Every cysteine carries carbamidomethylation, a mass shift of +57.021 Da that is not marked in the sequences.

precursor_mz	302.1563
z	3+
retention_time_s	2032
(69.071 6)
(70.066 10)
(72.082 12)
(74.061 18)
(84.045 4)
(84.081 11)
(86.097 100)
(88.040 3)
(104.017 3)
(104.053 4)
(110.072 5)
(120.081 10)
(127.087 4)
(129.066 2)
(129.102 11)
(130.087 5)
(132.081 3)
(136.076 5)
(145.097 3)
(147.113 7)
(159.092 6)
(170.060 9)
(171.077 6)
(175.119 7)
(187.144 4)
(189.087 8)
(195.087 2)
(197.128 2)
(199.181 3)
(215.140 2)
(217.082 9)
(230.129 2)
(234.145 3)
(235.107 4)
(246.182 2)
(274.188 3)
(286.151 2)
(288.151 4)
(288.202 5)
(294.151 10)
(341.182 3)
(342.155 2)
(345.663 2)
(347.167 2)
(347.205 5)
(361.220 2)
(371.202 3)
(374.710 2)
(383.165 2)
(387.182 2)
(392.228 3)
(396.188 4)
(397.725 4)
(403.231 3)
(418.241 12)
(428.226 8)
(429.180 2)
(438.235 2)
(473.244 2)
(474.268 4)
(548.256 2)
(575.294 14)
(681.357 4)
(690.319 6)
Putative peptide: ITDFGHSK (prob. 0.99)
Calculated monoisotopic mass: 903.4450 Da
Precursor error: +2.2 ppm
Share of listed intensity explained: 59%
Bonds covered: 7 of 7
Taxon: Homo sapiens
Marked peaks: y1 at 147.113; y1^2 at 74.061; y2 at 234.145; y3 at 371.202; y4 at 428.226; y5 at 575.294; y5^2 at 288.151; y6 at 690.319; y6^2 at 345.663; y7^2 at 396.188; b2 at 215.140; y1-18 at 129.102; y1-17 at 130.087; y7-18^2 at 387.182; b2-18 at 197.128; a2 at 187.144; int(TD-28) at 189.087; int(GH) at 195.087; int(TD) at 217.082; int(FGH) at 342.155; imm(K-17) at 84.081; imm(L/I) at 86.097; imm(D) at 88.040; imm(H) at 110.072; imm(F) at 120.081

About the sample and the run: Organism(s): Homo sapiens. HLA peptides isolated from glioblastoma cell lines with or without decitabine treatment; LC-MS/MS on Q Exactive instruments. Recorded for this sample: material: glioblastoma cell line cells. For these spectra the fragmentation method was HCD.